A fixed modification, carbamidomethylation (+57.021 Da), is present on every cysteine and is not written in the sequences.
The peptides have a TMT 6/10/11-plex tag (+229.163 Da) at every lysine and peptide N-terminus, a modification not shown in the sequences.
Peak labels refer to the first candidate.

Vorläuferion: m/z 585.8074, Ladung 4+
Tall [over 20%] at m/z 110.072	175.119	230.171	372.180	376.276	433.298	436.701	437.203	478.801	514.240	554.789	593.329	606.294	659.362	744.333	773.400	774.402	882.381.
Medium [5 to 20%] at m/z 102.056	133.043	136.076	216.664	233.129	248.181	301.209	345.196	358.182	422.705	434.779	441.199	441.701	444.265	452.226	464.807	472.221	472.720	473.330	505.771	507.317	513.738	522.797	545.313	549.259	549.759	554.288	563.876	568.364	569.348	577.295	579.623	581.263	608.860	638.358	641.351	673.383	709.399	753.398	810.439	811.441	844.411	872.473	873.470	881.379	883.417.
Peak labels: 376.276 = y1; 433.298 = y2; 593.329 = y3; 301.209 = b1; 478.801 = b6^2+; 608.860 = b8^2+; 673.383 = b9^2+; 753.398 = b10^2+; 102.056 = imm(E); 133.043 = imm(C(cam)); 136.076 = imm(Y); 230.171 = cleaved tag
Plausible peptides:
#1 APGSGKPYECNQCGK (prob. 99%)
Mods: only the fixed ones
Chemical formula: C91[13C]12H165N24[15N]3O30S2
Theoretical neutral mass: 2339.1971 Da
Precursor mass error: +1.5 ppm
Explained intensity: 23%
Backbone bonds with an ion: 8 of 14
Measured neutral mass: 2339.200 Da
Another precursor seems to contribute: DVTNNVHYENYR [z=3] - 175.119 = y1; 444.265 = b2; 452.226 = y3; 545.313 = b3; 659.362 = b4; 744.333 = y5; 773.400 = b5; 872.473 = b6

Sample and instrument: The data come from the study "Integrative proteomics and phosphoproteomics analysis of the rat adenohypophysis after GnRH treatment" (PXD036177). The sample is from Rattus norvegicus. Recorded for this sample: material: adenohypophysis; multiplexed conditions: negative control and GnRH (gonadorelin) treated. Protease: trypsin. Peptides were fragmented with HCD and the spectra were recorded on Q Exactive HF.